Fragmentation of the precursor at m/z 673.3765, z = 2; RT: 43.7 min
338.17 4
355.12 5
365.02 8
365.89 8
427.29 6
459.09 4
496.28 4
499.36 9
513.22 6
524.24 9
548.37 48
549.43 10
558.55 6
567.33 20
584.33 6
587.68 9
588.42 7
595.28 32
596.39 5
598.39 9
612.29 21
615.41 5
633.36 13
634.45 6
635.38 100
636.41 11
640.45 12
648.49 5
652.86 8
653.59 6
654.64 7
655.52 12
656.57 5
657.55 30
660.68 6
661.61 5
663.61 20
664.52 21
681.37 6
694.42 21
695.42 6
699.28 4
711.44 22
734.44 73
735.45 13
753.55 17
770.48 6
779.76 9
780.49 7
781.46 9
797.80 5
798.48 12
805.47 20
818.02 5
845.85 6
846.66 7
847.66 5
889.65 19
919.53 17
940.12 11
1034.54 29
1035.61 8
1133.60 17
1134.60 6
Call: VLVDNAVSPIYR
How sure: 99%
Molecular formula: C61H100N16O18 | Theoretical neutral mass: 1344.7402 Da | Mass error: -1.3 ppm | Bonds covered: 8 of 11 | Order taken from the database: V1-L2, P9-I10, Y11-R12
Marked peaks: {"635.38": "y5", "734.44": "y6", "548.37": "y4", "595.28": "b6-NH3", "1034.54": "y9", "711.44": "b7", "612.29": "b6", "694.42": "b7-NH3", "664.52": "prec-H2O++", "805.47": "y7", "567.33": "y10++", "1133.60": "y10", "919.53": "y8", "735.45": "y6 isotope", "798.48": "b8", "636.41": "y5 isotope", "549.43": "y4 isotope", "524.24": "b5-NH3", "781.46": "b8-NH3", "1035.61": "y9 isotope", "780.49": "b8-H2O", "770.48": "a8", "1134.60": "y10 isotope", "584.33": "a6", "427.29": "b4", "695.42": "b7-NH3 isotope", "596.39": "b6-NH3 isotope", "338.17": "y2"}

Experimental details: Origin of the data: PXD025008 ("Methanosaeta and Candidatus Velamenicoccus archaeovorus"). Experimental condition: run type: fraction series; organism: Methanosaeta and Candidatus Velamenicoccus archaeovorus (enrichment culture); material: cells; medium: methanogenic medium with limonene as carbon source; extract: 10 000 S pellet (10kS cells); fraction: gel slice 02. Digested with trypsin. Which instrument and fragmentation? LTQ Orbitrap Velos and CID. Fragment masses are of low resolution, good to about 0.5 m/z.